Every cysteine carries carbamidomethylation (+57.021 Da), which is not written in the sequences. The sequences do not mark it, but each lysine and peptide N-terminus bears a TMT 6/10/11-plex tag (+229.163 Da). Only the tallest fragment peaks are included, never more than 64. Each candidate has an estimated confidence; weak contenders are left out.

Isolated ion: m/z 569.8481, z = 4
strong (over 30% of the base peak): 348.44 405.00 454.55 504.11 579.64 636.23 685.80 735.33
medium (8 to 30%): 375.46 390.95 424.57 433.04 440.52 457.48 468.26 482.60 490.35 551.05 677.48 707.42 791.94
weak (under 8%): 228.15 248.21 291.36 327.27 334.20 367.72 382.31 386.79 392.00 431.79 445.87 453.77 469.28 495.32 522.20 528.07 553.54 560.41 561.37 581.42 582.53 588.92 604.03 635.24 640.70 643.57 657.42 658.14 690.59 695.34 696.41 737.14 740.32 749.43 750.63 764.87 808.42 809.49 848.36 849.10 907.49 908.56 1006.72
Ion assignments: 482.60: y8++; 560.41: y9++ +R; 740.32: y13++; 440.52: b2 +LP; 579.64: b7++; 707.42: b9++ +RV; 735.33: b10++ +G; 907.49: b14++
Candidates, best first:
* LPKGVGFRVGGETGSK, 60%
* MELFLAGRRVLVTGAGK, 15%
The fragments do not clearly separate these candidates.
Observed mass: 2275.363 Da

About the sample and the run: Taxon: Homo sapiens. Conditions of this sample: material: cell line lysate. The protease used was trypsin. Mass spectrometer: Orbitrap Fusion. Fragmentation method: CID. Fragment tolerance: 0.5 m/z.